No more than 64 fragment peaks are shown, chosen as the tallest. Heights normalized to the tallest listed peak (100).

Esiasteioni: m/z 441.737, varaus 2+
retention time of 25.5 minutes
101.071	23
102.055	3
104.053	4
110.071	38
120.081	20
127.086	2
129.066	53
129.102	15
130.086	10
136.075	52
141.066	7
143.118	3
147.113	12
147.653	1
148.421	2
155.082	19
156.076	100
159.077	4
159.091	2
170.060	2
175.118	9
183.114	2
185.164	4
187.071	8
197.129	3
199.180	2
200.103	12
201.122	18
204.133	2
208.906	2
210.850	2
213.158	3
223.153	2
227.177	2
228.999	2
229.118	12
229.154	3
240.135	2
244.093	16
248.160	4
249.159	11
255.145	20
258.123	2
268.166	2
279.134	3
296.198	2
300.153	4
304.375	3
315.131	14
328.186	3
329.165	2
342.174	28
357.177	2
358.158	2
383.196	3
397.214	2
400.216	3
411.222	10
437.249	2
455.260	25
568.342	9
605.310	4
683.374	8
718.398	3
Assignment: AGADIISVH
How sure: confident
Close rivals: none in contention
Modifications: none
Elemental formula: C38H63N11O13
Bond coverage: 7 of 8
Cleavage: one end was not made by the enzyme
Explained peaks: y1 (156.076), y2 (255.145), y3 (342.174), y4 (455.260), y5 (568.342), y6 (683.374), b2 (129.066), b3 (200.103), b4 (315.131), y4-18 (437.249), y8-18^2 (397.214), a2 (101.071), internal-AD-28 (159.077), internal-IS-18 (183.114), internal-AD (187.071), internal-II-28 (199.180), internal-IS (201.122), internal-II (227.177), internal-DI (229.118), internal-GAD (244.093), internal-ADI (300.153), internal-GADI (357.177), immonium H (110.071)

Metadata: The sample analysed here came from Prorocentrum donghaiense. Recorded for this sample: material: cells (field phytoplankton); setting: coastal sea, dinoflagellate bloom area; extract: tryptic peptides, high-pH reversed-phase fraction. Proteolytic enzyme: trypsin. Fragmentation was carried out by HCD, with Q Exactive HF as the instrument.